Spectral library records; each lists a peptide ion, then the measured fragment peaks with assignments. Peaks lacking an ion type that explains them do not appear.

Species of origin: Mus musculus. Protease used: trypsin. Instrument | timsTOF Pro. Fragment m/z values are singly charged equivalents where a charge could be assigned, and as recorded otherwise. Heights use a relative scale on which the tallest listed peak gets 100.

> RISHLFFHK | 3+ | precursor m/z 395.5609
242.197 5 a2+
247.646 6 b4++
284.169 12 y2+
285.132 8 internal FH
329.228 8 a3+
357.223 37 b3+
377.722 11 b6++
431.238 10 y3+
432.202 17 internal FFH
466.287 32 a4+
476.273 7 b4-H2O+
477.256 12 b4-NH3+
494.282 100 b4+
578.308 24 y4+
589.357 6 b5-H2O+
590.340 5 b5-NH3+
674.371 6 y5-NH3+
726.440 24 a6+
754.433 10 b6+
Certainty: secure

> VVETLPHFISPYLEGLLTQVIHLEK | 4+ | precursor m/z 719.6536
389.238 20 y3+
495.272 13 internal LPHF
526.297 53 y4+
582.303 17 internal PHFIS
738.450 43 y6+
866.508 50 y7+
967.554 87 y8+
1080.641 77 y9+
1250.743 33 y11+
1361.773 12 y12-H2O+
1379.784 27 y12+
1682.859 22 b15+
1752.988 15 y15+
2334.278 62 y20+
2677.455 100 y23+
Certainty: secure

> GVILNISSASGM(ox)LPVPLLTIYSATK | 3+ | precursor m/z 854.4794
270.180 5 b3+
383.264 7 b4+
497.306 9 b5+
569.292 7 y5+
582.395 4 a6+
593.365 9 b6-NH3+
610.391 24 b6+
680.398 5 b7-NH3+
682.379 6 y6+
697.423 6 b7+
896.508 12 y8+
942.523 5 b10+
976.523 6 y19++
999.546 4 b11+
1009.590 3 y9+
1088.632 3 y10-H2O+
1106.643 100 y10+
1146.582 19 b12+
1259.665 6 b13+
1302.766 35 y12+
1356.714 4 b14+
1415.848 6 y13+
2179.167 3 y21+
Certainty: secure